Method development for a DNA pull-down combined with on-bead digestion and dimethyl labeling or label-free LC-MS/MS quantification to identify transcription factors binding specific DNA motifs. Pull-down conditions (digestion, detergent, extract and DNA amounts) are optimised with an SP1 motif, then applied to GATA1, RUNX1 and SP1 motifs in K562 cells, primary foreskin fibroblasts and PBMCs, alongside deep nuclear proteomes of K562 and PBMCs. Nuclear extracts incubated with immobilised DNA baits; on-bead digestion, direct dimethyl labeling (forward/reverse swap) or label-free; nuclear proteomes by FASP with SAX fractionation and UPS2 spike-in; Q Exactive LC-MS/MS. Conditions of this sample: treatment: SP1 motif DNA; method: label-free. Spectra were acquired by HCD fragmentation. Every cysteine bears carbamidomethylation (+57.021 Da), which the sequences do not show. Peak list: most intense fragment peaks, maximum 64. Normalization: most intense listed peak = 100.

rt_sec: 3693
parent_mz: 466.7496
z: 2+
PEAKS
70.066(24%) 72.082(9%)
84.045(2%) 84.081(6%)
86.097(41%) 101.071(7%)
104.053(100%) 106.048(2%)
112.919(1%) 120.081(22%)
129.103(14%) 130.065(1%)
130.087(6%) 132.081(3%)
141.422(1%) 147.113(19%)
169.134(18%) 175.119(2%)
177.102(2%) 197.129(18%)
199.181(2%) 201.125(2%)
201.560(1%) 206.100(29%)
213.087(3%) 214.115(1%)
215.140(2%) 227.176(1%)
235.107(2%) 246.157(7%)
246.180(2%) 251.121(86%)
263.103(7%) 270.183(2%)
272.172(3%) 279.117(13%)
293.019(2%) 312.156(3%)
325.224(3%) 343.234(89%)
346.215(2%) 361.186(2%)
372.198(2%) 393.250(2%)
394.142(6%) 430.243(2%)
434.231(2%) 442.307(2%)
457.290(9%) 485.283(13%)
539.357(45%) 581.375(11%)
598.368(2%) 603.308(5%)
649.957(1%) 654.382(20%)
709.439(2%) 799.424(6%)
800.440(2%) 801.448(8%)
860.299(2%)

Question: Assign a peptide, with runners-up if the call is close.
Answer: MFDPVPVK
Posterior probability: 99%
Not ruled out: none found

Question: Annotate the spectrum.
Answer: 104.053: imm M, 343.234: y3, 251.121: a2, 539.357: y5, 70.066: imm P, 120.081: imm F, 654.382: y6, 147.113: y1, 197.129: internal-PV, 169.134: internal-PV-CO, 129.103: y1-H2O, 279.117: b2, 72.082: imm V, 801.448: y7, 263.103: internal-FD, 394.142: b3, 130.087: y1-NH3, 84.081: imm K-NH3, 312.156: internal-DPV, 325.224: y3-H2O, 213.087: internal-DP, 246.180: y2, 270.183: y5++, 442.307: y4, 393.250: internal-PVPV, 235.107: internal-FD-CO

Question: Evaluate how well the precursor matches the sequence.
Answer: From the calculated m/z, 466.7491, an error of +1.0 ppm follows.

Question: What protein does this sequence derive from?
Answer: Krueppel-like factor 3 (KLF3, P57682), residues 3 to 10.